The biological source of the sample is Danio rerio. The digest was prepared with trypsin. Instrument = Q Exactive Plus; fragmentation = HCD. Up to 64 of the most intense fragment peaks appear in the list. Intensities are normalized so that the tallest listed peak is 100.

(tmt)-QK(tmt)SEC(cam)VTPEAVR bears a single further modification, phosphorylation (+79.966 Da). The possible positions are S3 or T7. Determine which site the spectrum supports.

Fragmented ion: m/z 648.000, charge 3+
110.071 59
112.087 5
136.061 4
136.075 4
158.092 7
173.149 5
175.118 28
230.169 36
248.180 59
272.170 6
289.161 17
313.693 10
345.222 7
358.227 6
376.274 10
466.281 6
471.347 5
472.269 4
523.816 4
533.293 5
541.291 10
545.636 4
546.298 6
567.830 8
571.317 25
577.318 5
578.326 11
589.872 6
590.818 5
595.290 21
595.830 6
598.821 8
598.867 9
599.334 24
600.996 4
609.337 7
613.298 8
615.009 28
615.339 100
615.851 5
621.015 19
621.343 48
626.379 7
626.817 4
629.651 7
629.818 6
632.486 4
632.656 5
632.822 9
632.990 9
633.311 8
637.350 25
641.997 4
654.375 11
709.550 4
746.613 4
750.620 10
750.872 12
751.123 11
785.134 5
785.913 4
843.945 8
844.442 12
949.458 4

Ion evidence (b4^2+ at 466.281, b5^2+ at 546.298 and b6^2+ at 595.830) fits T7, not S3. The site is T7: (tmt)-QK(tmt)SEC(cam)VT(ph)PEAVR.

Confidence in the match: 99%
Peak assignments:
* 175.118 = y1 +R
* 345.222 = y3 +AV
* 571.317 = y5 +PE
* 358.227 = b1 +(tmt)-Q
* 466.281 = b4^2+ +K(tmt)SE
* 546.298 = b5^2+ +C(cam)
* 595.830 = b6^2+ +V
* 158.092 = y1-NH3
* 637.350 = b7-H3PO4^2+
* 785.913 = b10-H3PO4^2+
* 615.339 = prec-H3PO4^3+
* 641.997 = prec-H2O^3+
* 112.087 = imm R-NH3
* 230.169 = whole tag